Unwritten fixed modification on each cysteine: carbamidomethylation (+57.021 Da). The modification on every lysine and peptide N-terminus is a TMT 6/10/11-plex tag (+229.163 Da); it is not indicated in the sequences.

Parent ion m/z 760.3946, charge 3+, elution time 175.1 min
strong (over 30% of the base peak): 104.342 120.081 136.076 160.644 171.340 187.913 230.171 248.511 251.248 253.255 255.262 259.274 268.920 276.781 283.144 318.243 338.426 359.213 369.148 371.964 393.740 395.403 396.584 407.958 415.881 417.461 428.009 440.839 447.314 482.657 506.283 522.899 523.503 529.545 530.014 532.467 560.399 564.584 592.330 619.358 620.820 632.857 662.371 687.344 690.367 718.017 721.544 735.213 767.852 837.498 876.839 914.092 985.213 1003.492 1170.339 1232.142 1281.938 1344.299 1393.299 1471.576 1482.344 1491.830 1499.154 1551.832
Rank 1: EFPSPTDFYENYIAK (secure)
Mods: only the fixed ones
Calculated mass: 2278.1563 Da
Matched intensity: 24%
Backbone bonds with an ion: 7 of 14
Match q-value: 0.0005
Measured neutral mass: 2278.162 Da
Annotation: whole tag (230.171); b7 (1003.492); Imm-Y (136.076); b4 (690.367); Imm-F (120.081); y2 (447.314); y3 (560.399); b2 (506.283); y9-H2O 2+ (687.344); y5 (837.498); a4 (662.371); b1 (359.213)

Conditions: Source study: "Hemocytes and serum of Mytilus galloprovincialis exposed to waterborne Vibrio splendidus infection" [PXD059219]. The analysed material came from Mytilus galloprovincialis. Recorded for this sample: run type: fraction series; material: hemocytes; tmt mix: 5 control and 5 Vibrio splendidus infected pools; fraction: high pH fraction 6. The sample was digested using trypsin. MS used: LTQ Orbitrap Elite.